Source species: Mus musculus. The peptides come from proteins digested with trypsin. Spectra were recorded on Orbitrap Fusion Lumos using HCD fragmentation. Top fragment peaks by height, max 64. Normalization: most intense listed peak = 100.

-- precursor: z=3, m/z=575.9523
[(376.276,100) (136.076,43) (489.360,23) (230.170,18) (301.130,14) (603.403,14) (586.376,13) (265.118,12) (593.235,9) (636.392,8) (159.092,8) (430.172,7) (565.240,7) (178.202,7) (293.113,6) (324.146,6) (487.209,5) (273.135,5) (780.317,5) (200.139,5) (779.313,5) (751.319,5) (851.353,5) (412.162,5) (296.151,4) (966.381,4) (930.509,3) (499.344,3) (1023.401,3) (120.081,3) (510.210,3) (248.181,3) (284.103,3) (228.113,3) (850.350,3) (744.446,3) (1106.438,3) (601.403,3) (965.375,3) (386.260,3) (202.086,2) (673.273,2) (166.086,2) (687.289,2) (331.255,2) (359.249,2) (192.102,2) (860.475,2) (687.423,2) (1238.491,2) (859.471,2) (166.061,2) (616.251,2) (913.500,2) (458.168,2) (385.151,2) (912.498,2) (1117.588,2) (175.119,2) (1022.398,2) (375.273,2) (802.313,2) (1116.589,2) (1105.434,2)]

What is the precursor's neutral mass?
Taking the proton mass 1.00728 off the m/z and then multiplying by 3 gives 1724.835 Da.

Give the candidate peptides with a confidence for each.
YEYHWADGTNIK[TMT6plex]
Probability correct: 0.95
Close rivals: YEHYWADGTNIK[TMT6plex] [0.05]

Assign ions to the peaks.
m/z 376.276: y1
m/z 489.360: y2
m/z 603.403: y3
m/z 293.113: b2
m/z 593.235: b4
m/z 779.313: b5
m/z 850.350: b6
m/z 965.375: b7
m/z 1022.398: b8
m/z 359.249: y1-NH3
m/z 586.376: y3-NH3
m/z 687.423: y4-NH3
m/z 744.446: y5-NH3
m/z 859.471: y6-NH3
m/z 930.509: y7-NH3
m/z 1116.589: y8-NH3
m/z 1105.434: b9-H2O
m/z 265.118: a2
m/z 565.240: a4
m/z 751.319: a5
m/z 273.135: int YH-CO
m/z 296.151: int HW-CO
m/z 301.130: int YH
m/z 324.146: int HW
m/z 412.162: int EYH-H2O
m/z 430.172: int EYH
m/z 487.209: int YHW
m/z 510.210: int HWAD
m/z 616.251: int EYHW
m/z 136.076: imm(Y)
m/z 159.092: imm(W)
m/z 230.170: whole tag
m/z 860.475: y6-NH3 iso1
m/z 1117.588: y8-NH3 iso1

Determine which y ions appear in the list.
y1, y2 and y3.

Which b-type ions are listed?
b2, b4, b5, b6, b7 and b8.